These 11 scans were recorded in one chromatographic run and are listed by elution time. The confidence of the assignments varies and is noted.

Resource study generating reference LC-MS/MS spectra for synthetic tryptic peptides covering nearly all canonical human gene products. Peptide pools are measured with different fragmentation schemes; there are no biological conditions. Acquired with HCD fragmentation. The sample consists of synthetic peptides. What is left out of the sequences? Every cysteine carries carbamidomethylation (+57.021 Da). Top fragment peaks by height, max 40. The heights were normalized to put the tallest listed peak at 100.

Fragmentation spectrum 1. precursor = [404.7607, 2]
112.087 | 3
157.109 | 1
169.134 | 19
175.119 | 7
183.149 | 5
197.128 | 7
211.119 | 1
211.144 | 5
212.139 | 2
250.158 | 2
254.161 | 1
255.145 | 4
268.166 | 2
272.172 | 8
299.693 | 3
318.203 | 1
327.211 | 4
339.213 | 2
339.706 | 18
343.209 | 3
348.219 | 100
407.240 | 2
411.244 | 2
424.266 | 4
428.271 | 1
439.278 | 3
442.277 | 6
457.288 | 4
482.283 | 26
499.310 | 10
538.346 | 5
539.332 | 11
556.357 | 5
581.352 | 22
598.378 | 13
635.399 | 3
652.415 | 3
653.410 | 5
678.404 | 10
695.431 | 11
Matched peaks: 348.219 -> y6++; 482.283 -> y4-NH3+; 581.352 -> y5-NH3+; 169.134 -> internal-PV-CO; 339.706 -> y6-NH3++; 598.378 -> y5+; 695.431 -> y6+; 499.310 -> y4+; 678.404 -> y6-NH3+; 272.172 -> y2+; 175.119 -> y1+; 197.128 -> internal-PV; 183.149 -> a2+; 211.144 -> b2+; 327.211 -> internal-VAR; 424.266 -> internal-PVAR; 255.145 -> y2-NH3+; 299.693 -> y5++; 112.087 -> imm. R-NH3; 250.158 -> y4++; 268.166 -> internal-PVA; 411.244 -> y3-NH3+; 157.109 -> y1-H2O+; 254.161 -> y2-H2O+; 428.271 -> y3+
Assignment: LPVARPR (confidence 99%)
Explained intensity: 84%
Neutral mass: 807.507 Da

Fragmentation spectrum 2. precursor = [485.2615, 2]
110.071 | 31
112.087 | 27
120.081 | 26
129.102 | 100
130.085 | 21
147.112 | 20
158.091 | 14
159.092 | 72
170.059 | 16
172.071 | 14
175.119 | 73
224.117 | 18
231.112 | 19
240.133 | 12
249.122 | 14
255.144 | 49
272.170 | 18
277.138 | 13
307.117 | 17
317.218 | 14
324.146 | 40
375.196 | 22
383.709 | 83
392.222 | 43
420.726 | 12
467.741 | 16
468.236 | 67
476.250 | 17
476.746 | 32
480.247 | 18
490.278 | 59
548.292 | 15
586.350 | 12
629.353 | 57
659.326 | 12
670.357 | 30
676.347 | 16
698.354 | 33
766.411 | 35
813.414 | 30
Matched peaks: 383.709 -> y6-NH3++; 175.119 -> y1+; 159.092 -> imm. W; 490.278 -> y4+; 629.353 -> y5-NH3+; 255.144 -> y2-NH3+; 392.222 -> y6++; 324.146 -> b2+; 766.411 -> y6-NH3+; 698.354 -> b5+; 476.746 -> precursor-NH3++; 110.071 -> imm. H; 670.357 -> a5+; 112.087 -> imm. R-NH3; 120.081 -> imm. F; 480.247 -> b3+; 272.170 -> y2+; 158.091 -> y1-NH3+
Assignment: WHRAFPR (confidence 95%)
Explained intensity: 60%
Neutral mass: 968.508 Da

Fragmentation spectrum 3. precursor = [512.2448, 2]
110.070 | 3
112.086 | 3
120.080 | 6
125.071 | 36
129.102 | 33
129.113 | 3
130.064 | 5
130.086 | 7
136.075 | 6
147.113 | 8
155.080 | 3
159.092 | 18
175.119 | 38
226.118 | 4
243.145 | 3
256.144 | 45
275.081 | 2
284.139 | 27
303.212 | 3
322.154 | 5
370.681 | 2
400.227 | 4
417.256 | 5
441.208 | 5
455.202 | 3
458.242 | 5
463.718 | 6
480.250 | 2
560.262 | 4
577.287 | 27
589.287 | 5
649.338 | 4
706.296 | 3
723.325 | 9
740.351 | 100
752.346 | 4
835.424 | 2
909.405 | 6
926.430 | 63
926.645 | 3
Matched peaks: 740.351 -> y5+; 926.430 -> y6+; 256.144 -> a2+; 175.119 -> y1+; 284.139 -> b2+; 577.287 -> y4+; 159.092 -> imm. W; 723.325 -> y5-NH3+; 909.405 -> y6-NH3+; 136.075 -> imm. Y; 463.718 -> y6++; 417.256 -> y3+; 400.227 -> y3-NH3+; 560.262 -> y4-NH3+; 455.202 -> y6-NH3++; 243.145 -> internal-NK; 112.086 -> imm. R-NH3; 303.212 -> y2+; 129.113 -> imm. R; 370.681 -> y5++; 275.081 -> internal-CN
Assignment: PWYCNKR (confidence 99%)
Explained intensity: 73%
Neutral mass: 1022.475 Da

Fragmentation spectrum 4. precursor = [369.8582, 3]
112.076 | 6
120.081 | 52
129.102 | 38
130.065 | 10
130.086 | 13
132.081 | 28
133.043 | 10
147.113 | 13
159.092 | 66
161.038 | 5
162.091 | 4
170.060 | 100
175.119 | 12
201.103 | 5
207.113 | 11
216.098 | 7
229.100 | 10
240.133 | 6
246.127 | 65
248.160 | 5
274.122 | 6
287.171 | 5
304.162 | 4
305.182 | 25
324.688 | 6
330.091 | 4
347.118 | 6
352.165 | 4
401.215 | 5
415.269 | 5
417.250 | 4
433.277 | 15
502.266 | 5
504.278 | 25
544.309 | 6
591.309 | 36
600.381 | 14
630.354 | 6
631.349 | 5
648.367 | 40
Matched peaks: 159.092 -> imm. W; 648.367 -> y6+; 129.102 -> y1-H2O+; 305.182 -> y3+; 433.277 -> y4+; 130.086 -> y1-NH3+; 147.113 -> y1+; 133.043 -> imm. C(cam); 630.354 -> y6-H2O+; 324.688 -> y6++; 544.309 -> y5-NH3+; 347.118 -> b2+; 287.171 -> y3-H2O+; 415.269 -> y4-H2O+; 248.160 -> y2+; 401.215 -> internal-SQKG
Assignment: WCISQKGTK (confidence 99%)
Explained intensity: 38%
Neutral mass: 1106.553 Da

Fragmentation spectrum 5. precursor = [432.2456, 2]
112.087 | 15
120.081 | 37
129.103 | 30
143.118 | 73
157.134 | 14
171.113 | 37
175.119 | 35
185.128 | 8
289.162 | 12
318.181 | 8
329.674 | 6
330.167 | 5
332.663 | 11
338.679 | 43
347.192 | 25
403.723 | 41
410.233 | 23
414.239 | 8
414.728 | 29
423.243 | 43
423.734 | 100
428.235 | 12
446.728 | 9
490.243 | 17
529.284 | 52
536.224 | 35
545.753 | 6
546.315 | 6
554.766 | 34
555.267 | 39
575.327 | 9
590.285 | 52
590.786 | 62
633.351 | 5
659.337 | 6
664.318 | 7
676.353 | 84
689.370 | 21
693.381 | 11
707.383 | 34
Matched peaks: 423.734 -> precursor-NH3++; 676.353 -> y5-NH3+; 143.118 -> a2+; 529.284 -> y4-NH3+; 423.243 -> precursor-H2O++; 338.679 -> y5-NH3++; 171.113 -> b2+; 120.081 -> imm. F; 175.119 -> y1+; 347.192 -> y5++; 689.370 -> b6+; 112.087 -> imm. R-NH3; 428.235 -> y3-NH3+; 289.162 -> y2+; 693.381 -> y5+; 575.327 -> b5+; 318.181 -> b3+; 546.315 -> y4+
Assignment: GLFTRNR (confidence 80%)
Neutral mass: 862.477 Da

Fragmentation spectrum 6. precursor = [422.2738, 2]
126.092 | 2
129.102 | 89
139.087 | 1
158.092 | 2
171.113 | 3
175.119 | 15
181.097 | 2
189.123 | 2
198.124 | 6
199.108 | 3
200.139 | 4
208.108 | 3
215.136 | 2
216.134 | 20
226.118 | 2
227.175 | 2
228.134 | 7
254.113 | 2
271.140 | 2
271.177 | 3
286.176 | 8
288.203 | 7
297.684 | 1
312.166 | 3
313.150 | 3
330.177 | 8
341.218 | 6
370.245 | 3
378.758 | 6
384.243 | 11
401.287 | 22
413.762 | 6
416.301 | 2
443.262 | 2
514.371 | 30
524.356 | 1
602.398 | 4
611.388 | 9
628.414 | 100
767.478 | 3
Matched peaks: 628.414 -> y5+; 514.371 -> y4+; 401.287 -> y3+; 216.134 -> b2+; 175.119 -> y1+; 611.388 -> y5-NH3+; 330.177 -> b3+; 288.203 -> y2+; 228.134 -> internal-NI; 378.758 -> y6++; 198.124 -> b2-H2O+; 341.218 -> internal-NII; 413.762 -> precursor-NH3++; 200.139 -> internal-NI-CO; 199.108 -> b2-NH3+; 313.150 -> b3-NH3+; 271.177 -> y2-NH3+; 370.245 -> y6-NH3++; 312.166 -> b3-H2O+; 227.175 -> internal-II; 443.262 -> b4+; 158.092 -> y1-NH3+
Assignment: SKNIILR (confidence 99%)
Explained intensity: 66%
Neutral mass: 842.533 Da

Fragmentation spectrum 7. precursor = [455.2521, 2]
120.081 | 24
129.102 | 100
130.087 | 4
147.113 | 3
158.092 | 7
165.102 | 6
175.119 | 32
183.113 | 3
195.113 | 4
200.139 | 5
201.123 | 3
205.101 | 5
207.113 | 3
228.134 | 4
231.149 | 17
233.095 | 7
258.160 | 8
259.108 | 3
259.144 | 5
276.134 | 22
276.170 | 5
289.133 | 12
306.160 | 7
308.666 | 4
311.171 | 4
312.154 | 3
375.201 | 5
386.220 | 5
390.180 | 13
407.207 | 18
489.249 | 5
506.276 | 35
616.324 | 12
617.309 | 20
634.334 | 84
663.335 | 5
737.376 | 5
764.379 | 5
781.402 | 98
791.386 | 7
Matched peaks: 781.402 -> y6+; 634.334 -> y5+; 506.276 -> y4+; 175.119 -> y1+; 120.081 -> imm. F; 276.134 -> internal-FQ; 617.309 -> y5-NH3+; 407.207 -> y3+; 390.180 -> y3-NH3+; 616.324 -> y5-H2O+; 289.133 -> y2-NH3+; 258.160 -> b2-H2O+; 158.092 -> y1-NH3+; 233.095 -> internal-TM; 306.160 -> y2+; 276.170 -> b2+; 205.101 -> internal-TM-CO; 489.249 -> y4-NH3+; 259.144 -> b2-NH3+; 200.139 -> internal-QV-CO; 386.220 -> b3-H2O+; 375.201 -> internal-FQV; 764.379 -> y6-NH3+; 228.134 -> internal-QV; 308.666 -> y5-H2O++; 201.123 -> internal-VT; 183.113 -> internal-VT-H2O
Assignment: KFQVTMR (confidence 99%)
Explained intensity: 73%
Neutral mass: 908.490 Da

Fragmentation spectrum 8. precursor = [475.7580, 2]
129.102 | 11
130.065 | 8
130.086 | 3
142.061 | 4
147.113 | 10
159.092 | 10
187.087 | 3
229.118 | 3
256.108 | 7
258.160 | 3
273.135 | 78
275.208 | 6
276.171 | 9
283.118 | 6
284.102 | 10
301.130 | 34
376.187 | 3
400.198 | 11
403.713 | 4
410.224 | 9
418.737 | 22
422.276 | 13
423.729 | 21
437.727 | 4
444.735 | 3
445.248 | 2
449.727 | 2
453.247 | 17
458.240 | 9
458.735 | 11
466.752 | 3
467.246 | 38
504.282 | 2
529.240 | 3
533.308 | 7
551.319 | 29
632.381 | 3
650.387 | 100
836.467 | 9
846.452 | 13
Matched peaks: 650.387 -> y5+; 273.135 -> a2+; 467.246 -> precursor-NH3++; 301.130 -> b2+; 551.319 -> y4+; 418.737 -> y6++; 422.276 -> y3+; 400.198 -> b3+; 129.102 -> y1-H2O+; 159.092 -> imm. W; 147.113 -> y1+; 284.102 -> b2-NH3+; 410.224 -> y6-NH3++; 276.171 -> internal-FK; 836.467 -> y6+; 533.308 -> y4-H2O+; 283.118 -> b2-H2O+; 275.208 -> y2+; 529.240 -> b4+; 229.118 -> internal-VE; 130.086 -> y1-NH3+; 632.381 -> y5-H2O+; 376.187 -> internal-VEF; 466.752 -> precursor-H2O++; 504.282 -> internal-VEFK
Assignment: NWVEFKK (confidence 99%)
Explained intensity: 80%
Neutral mass: 949.501 Da

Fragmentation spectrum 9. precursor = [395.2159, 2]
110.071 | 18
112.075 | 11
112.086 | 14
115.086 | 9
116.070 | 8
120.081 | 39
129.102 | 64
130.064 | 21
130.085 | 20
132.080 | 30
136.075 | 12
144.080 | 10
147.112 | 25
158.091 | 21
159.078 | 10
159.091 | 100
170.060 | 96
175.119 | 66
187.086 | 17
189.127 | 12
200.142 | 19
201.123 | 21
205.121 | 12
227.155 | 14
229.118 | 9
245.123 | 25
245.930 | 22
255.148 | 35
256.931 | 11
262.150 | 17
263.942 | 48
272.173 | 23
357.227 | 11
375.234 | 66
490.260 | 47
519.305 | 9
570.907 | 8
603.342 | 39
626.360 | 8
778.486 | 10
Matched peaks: 159.091 -> imm. W; 175.119 -> y1+; 375.234 -> y3+; 490.260 -> y4+; 603.342 -> y5+; 245.123 -> y2-NH3+; 272.173 -> a2+; 158.091 -> y1-NH3+; 262.150 -> y2+; 112.086 -> imm. R-NH3; 357.227 -> y3-H2O+
Assignment: WLDLSR (confidence 99%)
Explained intensity: 41%
Neutral mass: 788.417 Da

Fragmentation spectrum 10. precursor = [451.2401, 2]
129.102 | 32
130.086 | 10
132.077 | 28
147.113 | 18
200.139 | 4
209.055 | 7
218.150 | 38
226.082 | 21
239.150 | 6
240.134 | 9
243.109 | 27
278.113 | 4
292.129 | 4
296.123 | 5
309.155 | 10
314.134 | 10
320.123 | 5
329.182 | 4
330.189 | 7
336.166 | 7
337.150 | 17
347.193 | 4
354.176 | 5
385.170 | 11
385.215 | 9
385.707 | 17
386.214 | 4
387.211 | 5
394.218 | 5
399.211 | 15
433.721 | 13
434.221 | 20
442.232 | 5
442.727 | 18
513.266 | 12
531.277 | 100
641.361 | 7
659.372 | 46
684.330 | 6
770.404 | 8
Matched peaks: 531.277 -> y5+; 659.372 -> y6+; 218.150 -> y2+; 129.102 -> y1-H2O+; 243.109 -> b2+; 226.082 -> b2-NH3+; 434.221 -> y4+; 147.113 -> y1+; 442.727 -> precursor-NH3++; 385.707 -> y7-NH3++; 513.266 -> y5-H2O+; 385.170 -> internal-PSEA; 314.134 -> internal-PSE; 130.086 -> y1-NH3+; 385.215 -> y7-H2O++; 770.404 -> y7-NH3+; 641.361 -> y6-H2O+; 330.189 -> y6++; 684.330 -> b6+; 354.176 -> b3-NH3+; 394.218 -> y7++; 442.232 -> precursor-H2O++; 296.123 -> internal-PSE-H2O; 329.182 -> y3-H2O+; 347.193 -> y3+; 200.139 -> y2-H2O+
Assignment: NQKPSEAK (confidence 99%)
Explained intensity: 77%
Neutral mass: 900.466 Da

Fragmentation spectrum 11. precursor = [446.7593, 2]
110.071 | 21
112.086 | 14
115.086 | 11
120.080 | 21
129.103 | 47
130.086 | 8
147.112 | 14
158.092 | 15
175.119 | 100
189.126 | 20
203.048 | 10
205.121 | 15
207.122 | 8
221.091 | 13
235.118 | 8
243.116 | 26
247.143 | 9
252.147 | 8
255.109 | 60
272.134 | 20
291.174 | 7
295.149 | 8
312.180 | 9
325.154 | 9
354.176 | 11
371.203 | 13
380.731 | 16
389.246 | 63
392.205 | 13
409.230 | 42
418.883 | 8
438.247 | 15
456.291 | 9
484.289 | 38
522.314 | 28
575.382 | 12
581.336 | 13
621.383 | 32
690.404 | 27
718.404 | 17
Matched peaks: 175.119 -> y1+; 389.246 -> y6++; 255.109 -> b2-NH3+; 409.230 -> y3+; 484.289 -> b4+; 621.383 -> y5+; 522.314 -> y4+; 690.404 -> a6+; 110.071 -> imm. H; 272.134 -> b2+; 718.404 -> b6+; 380.731 -> y6-NH3++; 158.092 -> y1-NH3+; 438.247 -> precursor-NH3++; 112.086 -> imm. R-NH3; 392.205 -> y3-NH3+; 581.336 -> b5+; 371.203 -> b3+; 354.176 -> b3-NH3+; 312.180 -> y2+; 456.291 -> a4+; 235.118 -> internal-PH; 207.122 -> internal-PH-CO; 295.149 -> y2-NH3+; 291.174 -> b5++
Assignment: DRVLPHR (confidence 99%)
Explained intensity: 72%
Neutral mass: 891.504 Da